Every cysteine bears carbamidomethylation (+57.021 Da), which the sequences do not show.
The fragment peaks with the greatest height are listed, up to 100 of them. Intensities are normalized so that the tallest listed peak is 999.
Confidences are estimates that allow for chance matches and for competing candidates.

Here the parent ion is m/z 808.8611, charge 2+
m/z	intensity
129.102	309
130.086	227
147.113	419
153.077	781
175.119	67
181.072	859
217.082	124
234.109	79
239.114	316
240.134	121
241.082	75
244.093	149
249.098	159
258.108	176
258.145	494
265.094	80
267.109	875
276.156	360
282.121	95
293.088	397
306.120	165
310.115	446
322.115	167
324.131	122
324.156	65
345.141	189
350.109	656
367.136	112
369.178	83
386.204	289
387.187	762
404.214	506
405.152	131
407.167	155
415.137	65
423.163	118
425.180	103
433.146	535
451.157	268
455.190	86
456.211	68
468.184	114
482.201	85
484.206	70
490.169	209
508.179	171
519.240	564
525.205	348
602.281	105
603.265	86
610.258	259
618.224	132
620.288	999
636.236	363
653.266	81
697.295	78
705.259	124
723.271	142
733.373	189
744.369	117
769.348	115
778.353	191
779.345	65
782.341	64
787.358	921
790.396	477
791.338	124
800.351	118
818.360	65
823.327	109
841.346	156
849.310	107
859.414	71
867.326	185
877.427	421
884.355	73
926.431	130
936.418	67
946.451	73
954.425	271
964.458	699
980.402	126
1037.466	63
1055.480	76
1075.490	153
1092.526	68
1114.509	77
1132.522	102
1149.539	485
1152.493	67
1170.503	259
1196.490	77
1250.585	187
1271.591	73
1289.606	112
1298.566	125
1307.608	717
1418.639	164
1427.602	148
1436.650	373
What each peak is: 129.102 (y1-H2O), 130.086 (y1-NH3), 147.113 (y1), 153.077 (a1), 181.072 (b1), 217.082 (TD internal), 244.093 (DQ internal), 258.108 (QE internal), 258.145 (y2-H2O), 276.156 (y2), 282.121 (a2), 310.115 (b2), 345.141 (TDQ internal), 367.136 (b3), 386.204 (y3-H2O), 387.187 (y3-NH3), 404.214 (y3), 468.184 (b4), 519.240 (y4), 525.205 (b5), 602.281 (y5-H2O), 603.265 (y5-NH3), 620.288 (y5), 636.236 (b6-NH3), 653.266 (b6), 723.271 (b7-NH3), 733.373 (y6), 790.396 (y7), 800.351 (precursor-NH3(2+)), 859.414 (y8-H2O), 867.326 (b9-NH3), 877.427 (y8), 884.355 (b9), 946.451 (y9-H2O), 964.458 (y9), 980.402 (b10-NH3), 1075.490 (y10-NH3), 1092.526 (y10), 1132.522 (y11-NH3), 1149.539 (y11), 1196.490 (b12-NH3), 1250.585 (y12), 1289.606 (y13-H2O), 1307.608 (y13), 1418.639 (y14-H2O), 1436.650 (y14)
Candidate: [Carbamyl]-HEGTGQSSGITDQEK
How sure: 0.99
Mods: carbamylation on the N-terminus; Error: +0.1 ppm; Intensity explained: 60%; Bond coverage: 14 of 14; From protein: CCR4-NOT transcription complex subunit 10 (CNOT10, Q9H9A5); Protein's organism: Homo sapiens; Measured neutral mass: 1615.708 Da; Order taken from the database: none

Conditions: The origin of the sample is Homo sapiens. Digestion of the proteins employed trypsin. Tandem mass spectra were obtained by HCD.